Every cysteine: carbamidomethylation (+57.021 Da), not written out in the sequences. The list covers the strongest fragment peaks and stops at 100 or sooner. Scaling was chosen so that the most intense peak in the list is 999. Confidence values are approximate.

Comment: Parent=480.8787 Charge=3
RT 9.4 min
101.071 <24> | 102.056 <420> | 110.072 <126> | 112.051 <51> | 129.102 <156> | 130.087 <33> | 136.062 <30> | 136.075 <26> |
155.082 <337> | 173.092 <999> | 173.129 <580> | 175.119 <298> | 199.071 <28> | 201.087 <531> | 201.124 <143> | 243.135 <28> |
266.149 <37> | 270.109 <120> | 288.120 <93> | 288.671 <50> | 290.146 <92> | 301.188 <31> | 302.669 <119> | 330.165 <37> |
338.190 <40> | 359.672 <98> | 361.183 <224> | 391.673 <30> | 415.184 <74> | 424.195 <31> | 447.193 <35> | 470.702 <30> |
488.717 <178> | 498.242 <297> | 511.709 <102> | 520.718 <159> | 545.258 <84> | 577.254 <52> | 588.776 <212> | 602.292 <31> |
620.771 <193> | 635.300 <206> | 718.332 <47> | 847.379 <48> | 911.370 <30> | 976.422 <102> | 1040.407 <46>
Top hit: AESIEEM(+15.99)HHADR (very high)
PTMs: oxidation on M7
Chemical formula: C57H89N19O23S
What each peak is: 175.119 -> y1, 290.146 -> y2, 361.183 -> y3, 498.242 -> y4, 635.300 -> y5, 391.673 -> y6++, 911.370 -> y7, 520.718 -> y8++, 577.254 -> y9++, 620.771 -> y10++, 201.087 -> b2, 288.120 -> b3, 359.672 -> y6-CH4SO++, 847.379 -> y7-CH4SO, 447.193 -> y7-H2O++, 976.422 -> y8-CH4SO, 488.717 -> y8-CH4SO++, 511.709 -> y8-H2O++, 545.258 -> y9-CH4SO++, 588.776 -> y10-CH4SO++, 270.109 -> b3-H2O, 173.092 -> a2, 173.129 -> internal-SI-CO, 201.124 -> internal-SI, 243.135 -> internal-IE, 330.165 -> internal-ESI, 102.056 -> E immonium, 110.072 -> H immonium

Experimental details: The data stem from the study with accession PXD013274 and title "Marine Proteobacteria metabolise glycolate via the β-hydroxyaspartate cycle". Sample from Paracoccus denitrificans PD1222. Sample conditions: strain: PD1222; material: cells; time: mid-exponential phase; extract: SDS lysate, tryptic peptides (SP3). Proteolytic enzyme: trypsin. Spectra were acquired on Q Exactive.